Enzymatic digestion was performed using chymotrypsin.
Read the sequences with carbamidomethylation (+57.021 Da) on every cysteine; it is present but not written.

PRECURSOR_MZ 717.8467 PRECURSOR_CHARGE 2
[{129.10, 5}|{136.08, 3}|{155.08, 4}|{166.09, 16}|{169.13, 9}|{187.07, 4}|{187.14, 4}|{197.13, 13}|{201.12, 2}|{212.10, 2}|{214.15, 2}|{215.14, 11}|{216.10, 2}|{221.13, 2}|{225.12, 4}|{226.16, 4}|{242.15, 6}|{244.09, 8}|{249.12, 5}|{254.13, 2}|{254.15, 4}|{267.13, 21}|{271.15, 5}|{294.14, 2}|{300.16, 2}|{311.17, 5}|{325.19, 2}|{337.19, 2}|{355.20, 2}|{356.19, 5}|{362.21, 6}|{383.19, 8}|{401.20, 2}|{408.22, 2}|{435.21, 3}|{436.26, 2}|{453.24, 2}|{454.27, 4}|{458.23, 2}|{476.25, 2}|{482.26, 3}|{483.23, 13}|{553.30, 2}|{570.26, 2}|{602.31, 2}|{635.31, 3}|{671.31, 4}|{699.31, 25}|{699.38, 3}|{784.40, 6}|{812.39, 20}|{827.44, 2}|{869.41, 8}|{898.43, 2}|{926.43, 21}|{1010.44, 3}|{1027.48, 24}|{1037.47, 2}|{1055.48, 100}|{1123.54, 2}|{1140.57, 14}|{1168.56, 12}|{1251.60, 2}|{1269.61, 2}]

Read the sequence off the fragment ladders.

Since the precursor at m/z 717.8467 has charge 2+, its neutral mass is 1433.679 Da.

b-ion series, N-terminus onward, starting at 1.007 (a proton):
b2 271.15: +270.14 = a gap that could be N + R
b4 483.23: +212.08 = a gap that could be D + P
b5 570.26: +87.03 = S
b6 699.31: +129.05 = E
b7 812.39: +113.08 = L/I
b8 869.41: +57.02 = G
b9 926.43: +57.02 = G
b10 1055.48: +129.05 = E
b11 1168.56: +113.08 = L/I
b12 1269.61: +101.05 = T
The whole peptide (MH+ - H2O) lies 147.07 above the last b ion, matching F

What the steps support is [gap 270.14][gap 212.08]SELGGELTF; they leave the rest open. I and L are not distinguished.

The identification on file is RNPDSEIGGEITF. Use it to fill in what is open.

- RN: calculated 270.144, observed 270.14
- PD: calculated 212.080, observed 212.08
Total: 1433.679 Da calculated, 1433.679 Da from the precursor.

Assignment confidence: 0.99
Explained peaks: 166.09 = y1, 187.07 = internal-GE, 187.14 = internal-IT-28, 197.13 = internal-IT-18, 212.10 = internal-NP, 215.14 = internal-IT, 244.09 = internal-GGE, 249.12 = y2-18, 254.13 = b2-17, 267.13 = y2, 271.15 = b2, 300.16 = internal-EIG, 362.21 = y3-18, 401.20 = internal-GEIT, 435.21 = b8^2, 483.23 = b4, 570.26 = b5, 635.31 = b12^2, 671.31 = a6, 699.31 = b6, 784.40 = a7, 812.39 = b7, 869.41 = b8, 898.43 = a9, 926.43 = b9, 1027.48 = a10, 1037.47 = b10-18, 1055.48 = b10, 1140.57 = a11, 1168.56 = b11, 1251.60 = b12-18, 1269.61 = b12